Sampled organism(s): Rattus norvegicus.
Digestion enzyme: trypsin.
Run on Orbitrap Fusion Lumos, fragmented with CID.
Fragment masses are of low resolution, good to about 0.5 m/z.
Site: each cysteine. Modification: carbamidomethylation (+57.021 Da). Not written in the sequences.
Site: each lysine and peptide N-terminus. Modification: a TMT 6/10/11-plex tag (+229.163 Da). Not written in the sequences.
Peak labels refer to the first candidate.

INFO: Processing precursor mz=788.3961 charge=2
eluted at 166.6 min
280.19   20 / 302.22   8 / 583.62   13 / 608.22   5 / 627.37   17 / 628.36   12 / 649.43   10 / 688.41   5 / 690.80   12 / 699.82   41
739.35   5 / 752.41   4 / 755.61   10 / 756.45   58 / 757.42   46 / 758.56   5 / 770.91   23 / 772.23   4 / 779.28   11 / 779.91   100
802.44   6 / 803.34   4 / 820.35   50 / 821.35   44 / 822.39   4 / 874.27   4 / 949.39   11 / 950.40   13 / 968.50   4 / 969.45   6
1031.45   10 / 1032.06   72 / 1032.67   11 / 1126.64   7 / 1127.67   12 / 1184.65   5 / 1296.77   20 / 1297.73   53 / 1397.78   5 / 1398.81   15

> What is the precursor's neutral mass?
1574.778 Da, the result of (m/z minus 1.00728) times 2.

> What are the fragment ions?
* 756.45 = b5
* 820.35 = y8
* 1296.77 = b11
* 280.19 = y2
* 627.37 = b4
* 950.40 = b7-H2O
* 949.39 = y9
* 779.28 = precursor-H2O²⁺
* 1126.64 = b9
* 802.44 = y8-H2O
* 1397.78 = b12
* 739.35 = b5-NH3
* 608.22 = y6
* 968.50 = b7

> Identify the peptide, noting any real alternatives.
ALNVEPDGTGLTC
Reliability: very high